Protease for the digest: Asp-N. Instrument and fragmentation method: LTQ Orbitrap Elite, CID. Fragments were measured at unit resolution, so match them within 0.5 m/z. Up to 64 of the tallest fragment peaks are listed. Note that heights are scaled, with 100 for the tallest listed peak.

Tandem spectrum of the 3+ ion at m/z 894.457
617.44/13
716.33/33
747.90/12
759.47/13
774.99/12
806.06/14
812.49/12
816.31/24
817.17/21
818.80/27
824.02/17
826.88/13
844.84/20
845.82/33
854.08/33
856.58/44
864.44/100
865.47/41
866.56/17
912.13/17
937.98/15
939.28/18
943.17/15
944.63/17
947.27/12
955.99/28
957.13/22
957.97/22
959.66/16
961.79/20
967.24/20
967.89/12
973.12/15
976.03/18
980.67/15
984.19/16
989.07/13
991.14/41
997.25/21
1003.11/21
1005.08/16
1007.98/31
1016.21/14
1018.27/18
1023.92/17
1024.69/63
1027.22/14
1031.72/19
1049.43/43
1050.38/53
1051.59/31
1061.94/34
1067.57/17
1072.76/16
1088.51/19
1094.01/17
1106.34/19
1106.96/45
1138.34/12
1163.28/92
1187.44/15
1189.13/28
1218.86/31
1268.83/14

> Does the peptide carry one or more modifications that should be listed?
Nope.

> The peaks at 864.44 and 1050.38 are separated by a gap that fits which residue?
gap=185.94; residue=tryptophan (W); residue mass=186.08

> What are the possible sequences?
DLKLDYLDEYLIHWPVSFKTGE
Conf.: 99%
Lower-ranked matches: nothing close

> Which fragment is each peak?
{"747.90": "b12^2", "845.82": "b21^3", "864.44": "y8", "865.47": "y8+i", "1007.98": "b16^2", "1049.43": "y17^2", "1050.38": "y9", "1088.51": "b9-NH3", "1106.96": "y18^2", "1163.28": "y19^2", "1187.44": "y10"}

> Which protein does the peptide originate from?
Uncharacterized oxidoreductase C26F1.07 (SPAC26F1.07, Q10494), residues 106 to 127.